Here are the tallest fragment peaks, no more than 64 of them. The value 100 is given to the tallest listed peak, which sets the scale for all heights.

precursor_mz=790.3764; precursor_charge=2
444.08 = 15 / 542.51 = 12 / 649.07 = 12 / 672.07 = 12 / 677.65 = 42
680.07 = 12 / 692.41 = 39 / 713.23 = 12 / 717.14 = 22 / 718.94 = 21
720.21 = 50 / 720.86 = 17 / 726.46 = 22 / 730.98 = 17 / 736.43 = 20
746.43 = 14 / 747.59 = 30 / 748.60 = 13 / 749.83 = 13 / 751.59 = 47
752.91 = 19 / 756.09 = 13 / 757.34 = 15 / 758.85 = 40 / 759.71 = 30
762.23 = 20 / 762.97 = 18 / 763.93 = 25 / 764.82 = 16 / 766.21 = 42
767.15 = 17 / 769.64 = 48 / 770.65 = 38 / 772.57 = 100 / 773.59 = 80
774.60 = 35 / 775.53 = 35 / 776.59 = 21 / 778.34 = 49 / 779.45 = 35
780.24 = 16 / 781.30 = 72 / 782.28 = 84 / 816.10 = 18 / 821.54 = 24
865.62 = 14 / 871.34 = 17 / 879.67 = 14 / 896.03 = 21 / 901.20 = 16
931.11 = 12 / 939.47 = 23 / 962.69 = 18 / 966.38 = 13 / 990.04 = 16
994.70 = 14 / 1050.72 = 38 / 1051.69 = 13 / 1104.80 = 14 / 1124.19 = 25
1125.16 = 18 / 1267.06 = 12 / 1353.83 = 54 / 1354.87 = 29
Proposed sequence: LISSEDNETDSTIR
Assignment confidence: 0.90
Lower-ranked matches: none close
Modifications: none; Theoretical neutral mass: 1578.7373 Da; Mass error: +0.6 ppm; Backbone bonds with an ion: 5 of 13; Measured neutral mass: 1578.738 Da
Peak labels:
y12++ 677.65
y6+ 692.41
parent-H2O++ 781.30
y7+ 821.54
y9+ 1050.72
y9+ M+1 1051.69
b10+ 1104.80
y12+ 1353.83
y12+ M+1 1354.87

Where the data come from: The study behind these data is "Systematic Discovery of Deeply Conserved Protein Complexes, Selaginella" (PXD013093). Source species: Selaginella moellendorffii. Sample details: run type: fraction series; material: green tissue; extract: native protein extract, size exclusion chromatography; fraction: SEC fraction 05. Enzyme: trypsin. Data were collected on Orbitrap Fusion Lumos. Fragment masses are of low resolution, good to about 0.5 m/z.